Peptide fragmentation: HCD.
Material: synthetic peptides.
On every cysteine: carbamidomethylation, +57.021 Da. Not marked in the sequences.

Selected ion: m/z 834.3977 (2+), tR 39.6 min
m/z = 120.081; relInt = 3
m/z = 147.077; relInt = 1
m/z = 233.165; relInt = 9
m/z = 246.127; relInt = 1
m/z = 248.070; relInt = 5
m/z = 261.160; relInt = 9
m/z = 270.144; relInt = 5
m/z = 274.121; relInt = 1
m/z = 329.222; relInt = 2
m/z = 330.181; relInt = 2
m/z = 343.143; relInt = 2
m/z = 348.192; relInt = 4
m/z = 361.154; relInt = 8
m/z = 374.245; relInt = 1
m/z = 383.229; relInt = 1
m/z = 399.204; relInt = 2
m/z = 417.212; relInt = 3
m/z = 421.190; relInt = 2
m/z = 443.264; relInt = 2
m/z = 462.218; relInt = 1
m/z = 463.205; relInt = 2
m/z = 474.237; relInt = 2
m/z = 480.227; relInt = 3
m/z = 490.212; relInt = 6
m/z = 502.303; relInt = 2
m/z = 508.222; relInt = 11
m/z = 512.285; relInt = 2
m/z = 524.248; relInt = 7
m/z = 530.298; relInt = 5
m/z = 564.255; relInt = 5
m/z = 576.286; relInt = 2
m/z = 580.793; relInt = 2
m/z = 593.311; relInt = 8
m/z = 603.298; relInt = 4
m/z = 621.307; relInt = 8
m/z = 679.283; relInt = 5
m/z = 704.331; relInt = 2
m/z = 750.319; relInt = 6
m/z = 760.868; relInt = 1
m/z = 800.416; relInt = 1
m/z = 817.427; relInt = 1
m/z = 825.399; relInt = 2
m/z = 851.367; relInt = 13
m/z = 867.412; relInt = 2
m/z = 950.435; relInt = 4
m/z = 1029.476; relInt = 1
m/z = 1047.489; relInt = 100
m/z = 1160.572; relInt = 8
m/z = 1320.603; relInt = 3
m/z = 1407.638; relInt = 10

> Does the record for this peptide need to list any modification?
No.

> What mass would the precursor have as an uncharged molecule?
With 1.00728 as the proton mass, (m/z − 1.00728) × 2 = 1666.781 Da.

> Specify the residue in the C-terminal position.
Alanine, i.e. A.

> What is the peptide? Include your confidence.
FLSCLPVTADTCRGA (99%)

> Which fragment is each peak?
| m/z | ion |
|---|---|
| 147.077 | y2 |
| 463.205 | y4 |
| 564.255 | y5 |
| 679.283 | y6 |
| 750.319 | y7 |
| 851.367 | y8 |
| 950.435 | y9 |
| 1047.489 | y10 |
| 524.248 | y10(2+) |
| 1160.572 | y11 |
| 580.793 | y11(2+) |
| 1320.603 | y12 |
| 1407.638 | y13 |
| 760.868 | y14(2+) |
| 261.160 | b2 |
| 348.192 | b3 |
| 508.222 | b4 |
| 621.307 | b5 |
| 817.427 | b7 |
| 1029.476 | y10-H2O |
| 330.181 | b3-H2O |
| 490.212 | b4-H2O |
| 603.298 | b5-H2O |
| 233.165 | a2 |
| 480.227 | a4 |
| 593.311 | a5 |
| 825.399 | p-H2O(2+) |
| 246.127 | CL-CO internal |
| 248.070 | SC internal |
| 274.121 | CL internal |
| 343.143 | LSC-H2O internal |
| 361.154 | LSC internal |
| 474.237 | LSCL internal |
| 120.081 | imm(F) |

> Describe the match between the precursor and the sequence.
Error +0.1 ppm vs. calculated m/z 834.3976.

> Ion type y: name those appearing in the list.
y2, y4, y5, y6, y7, y8, y9, y10, y11, y12, y13 and y14.

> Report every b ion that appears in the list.
b2, b3, b4, b5 and b7.